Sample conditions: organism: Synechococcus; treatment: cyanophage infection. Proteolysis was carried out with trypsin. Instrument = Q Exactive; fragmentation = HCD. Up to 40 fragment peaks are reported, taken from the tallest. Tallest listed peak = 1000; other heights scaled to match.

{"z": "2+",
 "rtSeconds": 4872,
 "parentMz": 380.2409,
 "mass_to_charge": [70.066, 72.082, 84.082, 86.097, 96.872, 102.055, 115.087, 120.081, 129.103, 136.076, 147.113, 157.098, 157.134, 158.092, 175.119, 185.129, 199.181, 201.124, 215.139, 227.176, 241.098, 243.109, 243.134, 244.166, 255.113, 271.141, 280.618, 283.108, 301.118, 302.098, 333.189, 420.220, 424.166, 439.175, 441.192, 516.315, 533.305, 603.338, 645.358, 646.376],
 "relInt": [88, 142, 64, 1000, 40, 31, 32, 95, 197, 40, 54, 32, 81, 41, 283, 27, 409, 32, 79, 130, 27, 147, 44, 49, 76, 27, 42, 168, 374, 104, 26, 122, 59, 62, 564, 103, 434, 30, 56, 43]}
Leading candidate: LILSASR
Probability: 0.98
Precursor error: +2.9 ppm | Intensity explained: 45% | Bonds covered: 4 of 6 | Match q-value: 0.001
Peak identities: 86.097 [immonium L/I]; 533.305 [y5]; 199.181 [a2]; 175.119 [y1]; 227.176 [b2]; 420.220 [y4]; 158.092 [y1-NH3]; 201.124 [internal LS]; 333.189 [y3]